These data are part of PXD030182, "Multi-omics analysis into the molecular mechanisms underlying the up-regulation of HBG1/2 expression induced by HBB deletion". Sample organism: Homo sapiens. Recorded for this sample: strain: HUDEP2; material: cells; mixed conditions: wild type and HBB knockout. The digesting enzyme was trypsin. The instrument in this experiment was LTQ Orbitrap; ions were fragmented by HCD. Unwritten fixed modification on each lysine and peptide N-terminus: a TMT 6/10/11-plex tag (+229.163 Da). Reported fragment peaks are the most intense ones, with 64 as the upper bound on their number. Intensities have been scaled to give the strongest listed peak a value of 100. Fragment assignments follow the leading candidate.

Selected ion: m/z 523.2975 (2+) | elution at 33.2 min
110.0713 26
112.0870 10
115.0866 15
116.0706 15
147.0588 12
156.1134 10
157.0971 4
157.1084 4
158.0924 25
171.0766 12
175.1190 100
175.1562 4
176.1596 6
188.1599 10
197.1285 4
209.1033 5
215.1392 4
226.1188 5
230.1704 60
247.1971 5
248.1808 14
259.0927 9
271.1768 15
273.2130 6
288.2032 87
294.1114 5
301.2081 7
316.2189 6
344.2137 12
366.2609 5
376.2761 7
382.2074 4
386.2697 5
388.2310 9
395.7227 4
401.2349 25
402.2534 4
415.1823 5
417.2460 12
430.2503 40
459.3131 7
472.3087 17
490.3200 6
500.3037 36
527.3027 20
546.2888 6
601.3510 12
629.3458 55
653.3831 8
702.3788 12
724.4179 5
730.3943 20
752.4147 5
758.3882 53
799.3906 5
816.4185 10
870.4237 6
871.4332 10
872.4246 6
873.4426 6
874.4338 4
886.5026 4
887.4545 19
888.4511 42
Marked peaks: 112.0870 (R-NH3 immonium); 157.0971 (int. GV); 157.1084 (y(1)-H2O); 158.0924 (y(1)-NH3); 175.1190 (y(1)); 230.1704 (intact tag); 259.0927 (int. EE); 271.1768 (y(2)-NH3); 288.2032 (y(2)); 316.2189 (a(1)); 344.2137 (b(1)); 401.2349 (b(2)); 415.1823 (int. GVEE); 417.2460 (y(3)); 472.3087 (a(3)); 500.3037 (b(3)); 546.2888 (y(4)); 601.3510 (a(4)); 629.3458 (b(4)); 702.3788 (y(6)); 730.3943 (a(5)); 758.3882 (b(5))
Matches:
#1 NGVEEIR (high)
Modifications: only the fixed ones
Molecular formula: C41[13C]4H77N12[15N]O15
Theoretical neutral mass: 1044.5767 Da
Matched intensity: 59%
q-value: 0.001
Protein: Rho-associated protein kinase 2 (ROCK2, O75116)
Protein's organism: Homo sapiens
Neutral mass: 1044.580 Da
Residues whose order the peaks leave open: none